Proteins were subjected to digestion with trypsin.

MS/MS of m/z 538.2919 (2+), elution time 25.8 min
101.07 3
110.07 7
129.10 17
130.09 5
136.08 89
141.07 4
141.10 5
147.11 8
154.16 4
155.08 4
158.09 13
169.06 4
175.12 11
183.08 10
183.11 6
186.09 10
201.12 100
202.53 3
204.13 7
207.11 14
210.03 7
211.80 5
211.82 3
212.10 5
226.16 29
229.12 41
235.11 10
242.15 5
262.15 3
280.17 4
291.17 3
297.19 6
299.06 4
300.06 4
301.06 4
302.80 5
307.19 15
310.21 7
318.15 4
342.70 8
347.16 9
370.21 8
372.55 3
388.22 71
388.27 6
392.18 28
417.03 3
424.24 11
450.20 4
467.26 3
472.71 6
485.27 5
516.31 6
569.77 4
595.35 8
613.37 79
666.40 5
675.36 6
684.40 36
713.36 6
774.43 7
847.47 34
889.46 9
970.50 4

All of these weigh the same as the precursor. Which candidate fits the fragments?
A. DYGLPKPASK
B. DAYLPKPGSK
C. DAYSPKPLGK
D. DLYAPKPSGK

D = DLYAPKPSGK.

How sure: 99%
Assigned peaks: 201.12: a2 | 136.08: Imm-Y | 613.37: y6 | 388.22: y4 | 229.12: b2 | 684.40: y7 | 847.47: y8 | 226.16: int(PK) | 392.18: b3 | 129.10: y1-18 | 307.19: y6(2+) | 207.11: int(YA-28) | 424.24: y8(2+) | 235.11: int(YA) | 342.70: y7(2+) | 595.35: y6-18 | 147.11: y1 | 370.21: y4-18 | 204.13: y2 | 516.31: y5 | 297.19: int(APK) | 130.09: y1-17 | 666.40: y7-18 | 467.26: int(PKPSG) | 291.17: y3